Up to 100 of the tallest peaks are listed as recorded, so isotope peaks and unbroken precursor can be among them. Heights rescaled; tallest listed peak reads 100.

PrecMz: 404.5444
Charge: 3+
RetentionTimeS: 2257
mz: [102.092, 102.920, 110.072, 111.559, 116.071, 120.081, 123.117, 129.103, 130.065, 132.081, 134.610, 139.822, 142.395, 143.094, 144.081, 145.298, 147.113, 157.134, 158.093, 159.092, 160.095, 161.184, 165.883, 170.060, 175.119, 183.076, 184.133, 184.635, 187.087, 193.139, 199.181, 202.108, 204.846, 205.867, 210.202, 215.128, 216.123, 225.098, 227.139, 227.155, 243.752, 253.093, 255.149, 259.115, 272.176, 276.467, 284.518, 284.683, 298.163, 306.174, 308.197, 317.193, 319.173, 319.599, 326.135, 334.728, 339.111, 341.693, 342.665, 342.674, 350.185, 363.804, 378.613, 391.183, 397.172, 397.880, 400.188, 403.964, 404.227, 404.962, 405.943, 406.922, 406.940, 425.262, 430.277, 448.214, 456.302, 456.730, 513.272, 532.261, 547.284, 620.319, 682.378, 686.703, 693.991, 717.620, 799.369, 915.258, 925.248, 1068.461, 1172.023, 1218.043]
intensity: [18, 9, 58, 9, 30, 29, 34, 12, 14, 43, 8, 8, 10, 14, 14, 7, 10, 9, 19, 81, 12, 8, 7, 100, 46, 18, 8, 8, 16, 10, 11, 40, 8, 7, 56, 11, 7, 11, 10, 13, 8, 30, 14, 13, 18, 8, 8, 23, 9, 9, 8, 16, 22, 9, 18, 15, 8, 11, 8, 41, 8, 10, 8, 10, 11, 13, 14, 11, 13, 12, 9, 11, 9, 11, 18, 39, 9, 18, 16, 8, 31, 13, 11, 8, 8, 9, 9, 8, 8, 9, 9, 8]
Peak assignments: 175.12 (y1+ +R), 319.17 (y3+ +GS), 448.21 (y4+ +E), 547.28 (y5+ +V), 342.67 (y6++ +H), 799.37 (y7+ +D), 400.19 (y7++), 456.73 (y8++ +L), 513.27 (y9++ +I), 158.09 (y1-NH3+), 391.18 (y7-H2O++), 272.18 (a2+), 110.07 (imm(H)), 159.09 (imm(W)), 160.10 (imm(W) isotope)
Rank 1: WILDHVEGSR
Confidence: 0.99
PTMs: none; Calculated monoisotopic mass: 1210.6095 Da; Error: +1.6 ppm; Intensity explained: 28%; Bond coverage: 8 of 9; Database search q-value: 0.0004; Protein's organism: Escherichia coli

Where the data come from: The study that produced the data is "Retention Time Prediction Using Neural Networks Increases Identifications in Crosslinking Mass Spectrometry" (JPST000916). The biological material was derived from Escherichia coli. The sample: strain: K-12 BW25113; material: cell lysate (soluble high molecular weight proteome); treatment: crosslinked with disuccinimidyl suberate; extract: SEC fractions pooled, SCX and hSAX fractionation; fraction: SCX 18, hSAX 10. The sample was digested using trypsin. The data come from Q Exactive.